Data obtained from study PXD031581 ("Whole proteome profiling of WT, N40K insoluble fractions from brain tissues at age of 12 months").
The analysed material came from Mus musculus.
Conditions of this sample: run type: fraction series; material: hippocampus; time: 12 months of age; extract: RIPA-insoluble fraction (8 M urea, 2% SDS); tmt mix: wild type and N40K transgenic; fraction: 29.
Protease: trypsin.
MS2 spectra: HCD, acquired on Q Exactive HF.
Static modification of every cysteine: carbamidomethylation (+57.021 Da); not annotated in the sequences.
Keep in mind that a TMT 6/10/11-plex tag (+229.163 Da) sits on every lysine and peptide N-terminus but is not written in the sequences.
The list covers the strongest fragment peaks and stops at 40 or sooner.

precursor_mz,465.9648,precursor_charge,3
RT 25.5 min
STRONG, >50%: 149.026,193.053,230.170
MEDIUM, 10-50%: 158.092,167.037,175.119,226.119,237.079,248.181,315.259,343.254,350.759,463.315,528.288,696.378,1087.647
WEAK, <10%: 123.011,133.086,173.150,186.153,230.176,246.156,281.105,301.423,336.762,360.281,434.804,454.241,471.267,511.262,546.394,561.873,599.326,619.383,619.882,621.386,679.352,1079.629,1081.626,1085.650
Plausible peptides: {"LKPAGPQAR": 0.99}
Mods: only the fixed ones
Formula: C57[13C]8H112N16[15N]2O15
Monoisotopic mass: 1394.8764 Da
Error: -2.7 ppm
Matched intensity: 52%
Cleavages seen: 7 of 8
Precursor neutral mass: 1394.873 Da
Peak assignments:
ion	m/z
y1	175.119
y2	246.156
y4	471.267
y5	528.288
y6	599.326
y7	696.378
b1	343.254
b2++	350.759
b4++	434.804
b5++	463.315
y1-NH3	158.092
y4-NH3	454.241
y5-NH3	511.262
y7-NH3	679.352
a1	315.259
PAG internal	226.119
whole tag	230.170